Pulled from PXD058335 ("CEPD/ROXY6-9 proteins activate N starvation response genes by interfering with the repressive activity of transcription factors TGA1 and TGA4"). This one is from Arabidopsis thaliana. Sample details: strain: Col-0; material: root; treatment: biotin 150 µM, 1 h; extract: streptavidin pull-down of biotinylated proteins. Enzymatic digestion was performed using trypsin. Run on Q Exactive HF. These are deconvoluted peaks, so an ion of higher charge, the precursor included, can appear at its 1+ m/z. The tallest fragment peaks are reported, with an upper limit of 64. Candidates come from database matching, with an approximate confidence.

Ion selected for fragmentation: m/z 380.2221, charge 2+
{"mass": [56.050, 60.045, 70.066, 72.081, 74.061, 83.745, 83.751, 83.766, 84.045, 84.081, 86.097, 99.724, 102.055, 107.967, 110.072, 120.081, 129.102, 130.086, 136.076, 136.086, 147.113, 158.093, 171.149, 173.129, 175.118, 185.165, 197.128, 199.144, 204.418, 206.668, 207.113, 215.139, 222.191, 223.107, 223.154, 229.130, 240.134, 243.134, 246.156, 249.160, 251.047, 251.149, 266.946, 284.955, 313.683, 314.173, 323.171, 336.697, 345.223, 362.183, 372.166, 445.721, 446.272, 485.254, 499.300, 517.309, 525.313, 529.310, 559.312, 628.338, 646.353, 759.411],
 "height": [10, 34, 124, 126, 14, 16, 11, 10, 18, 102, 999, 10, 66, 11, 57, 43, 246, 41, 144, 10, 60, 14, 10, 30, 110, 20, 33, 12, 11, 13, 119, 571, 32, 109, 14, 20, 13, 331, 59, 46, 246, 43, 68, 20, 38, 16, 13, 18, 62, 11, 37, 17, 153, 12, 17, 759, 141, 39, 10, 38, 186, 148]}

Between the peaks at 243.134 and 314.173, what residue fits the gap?
Observed difference: 71.039. Matching residue: alanine (A). Residue mass: 71.037.

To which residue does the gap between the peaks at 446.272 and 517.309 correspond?
Between the peaks lies a gap of 71.037, matching alanine (A), for which the residue mass is 71.037.

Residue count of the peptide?
It contains 7 residues.

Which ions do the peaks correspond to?
175.118: y1
246.156: y2
345.223: y3
446.272: y4
517.309: y5
646.353: y6
243.134: b2
314.173: b3
158.093: y1-NH3
229.130: y2-NH3
499.300: y5-H2O
628.338: y6-H2O
215.139: a2
72.081: imm V
74.061: imm T
84.045: imm E-H2O
86.097: imm L/I
102.055: imm E

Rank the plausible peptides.
LEATVAR - confident, 99%

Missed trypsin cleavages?
None were missed.

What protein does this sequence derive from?
Enhancer of mRNA-decapping protein 4 (VCS, Q9LTT8), residues 1070 to 1076 (not unique: other genes encoding it, 3).

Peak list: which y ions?
y1, y2, y3, y4, y5 and y6.

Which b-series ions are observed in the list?
b2 and b3.